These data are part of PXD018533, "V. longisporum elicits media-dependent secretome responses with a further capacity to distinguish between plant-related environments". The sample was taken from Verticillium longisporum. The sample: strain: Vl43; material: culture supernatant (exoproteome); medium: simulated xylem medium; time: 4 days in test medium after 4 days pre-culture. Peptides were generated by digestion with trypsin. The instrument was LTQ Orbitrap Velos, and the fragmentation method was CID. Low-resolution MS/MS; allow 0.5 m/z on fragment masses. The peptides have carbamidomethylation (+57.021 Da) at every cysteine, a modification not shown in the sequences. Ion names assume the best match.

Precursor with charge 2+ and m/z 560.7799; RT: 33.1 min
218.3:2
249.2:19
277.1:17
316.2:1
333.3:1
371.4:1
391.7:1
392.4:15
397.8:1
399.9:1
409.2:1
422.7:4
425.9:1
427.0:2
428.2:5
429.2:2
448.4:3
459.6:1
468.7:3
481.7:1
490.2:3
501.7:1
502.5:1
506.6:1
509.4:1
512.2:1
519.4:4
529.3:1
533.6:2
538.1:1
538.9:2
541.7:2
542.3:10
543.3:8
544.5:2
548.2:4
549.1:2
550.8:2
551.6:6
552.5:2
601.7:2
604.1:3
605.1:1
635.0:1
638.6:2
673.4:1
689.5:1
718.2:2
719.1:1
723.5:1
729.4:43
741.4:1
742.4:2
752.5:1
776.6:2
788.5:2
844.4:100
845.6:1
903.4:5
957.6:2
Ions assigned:
mz,ion
218.3,y2
249.2,a2
277.1,b2
392.4,b3
422.7,y8(2+)
448.4,y4
519.4,y5
729.4,y7
844.4,y8
845.6,y8 M+1
903.4,b8
Top hit: YIDPLADDAK (0.99)
Modifications: none
Theoretical neutral mass: 1119.5448 Da
Intensity explained: 68%
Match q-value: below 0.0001
Neutral mass: 1119.545 Da